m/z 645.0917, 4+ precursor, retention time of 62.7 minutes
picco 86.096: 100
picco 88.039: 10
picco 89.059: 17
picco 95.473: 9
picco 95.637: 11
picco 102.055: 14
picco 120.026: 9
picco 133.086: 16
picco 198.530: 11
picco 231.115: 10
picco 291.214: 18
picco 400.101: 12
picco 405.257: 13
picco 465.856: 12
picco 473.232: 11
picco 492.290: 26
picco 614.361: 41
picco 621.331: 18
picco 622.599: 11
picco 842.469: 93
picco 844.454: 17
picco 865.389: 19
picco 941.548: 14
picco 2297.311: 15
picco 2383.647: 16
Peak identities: 291.214 (y1+), 405.257 (y2+), 492.290 (y3+), 621.331 (y4+), 614.361 (b5+), 842.469 (b7+), 941.548 (b8+), 231.115 (int. VM), 86.096 (imm L/I), 88.039 (imm D), 102.055 (imm E)
Suggested sequence: (itraq4)-ILGADLDVVMSLNNLDEESNK(itraq4) (good)
Mods: an iTRAQ 4-plex tag on the N-terminus and an iTRAQ 4-plex tag on K21 | Chemical formula: C104[13C]6H185N27[15N]2O39S | Mass error: +5.0 ppm | Bond coverage: 7 of 20 | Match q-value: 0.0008

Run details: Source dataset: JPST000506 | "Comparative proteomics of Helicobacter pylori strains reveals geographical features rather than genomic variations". Proteins were digested with trypsin.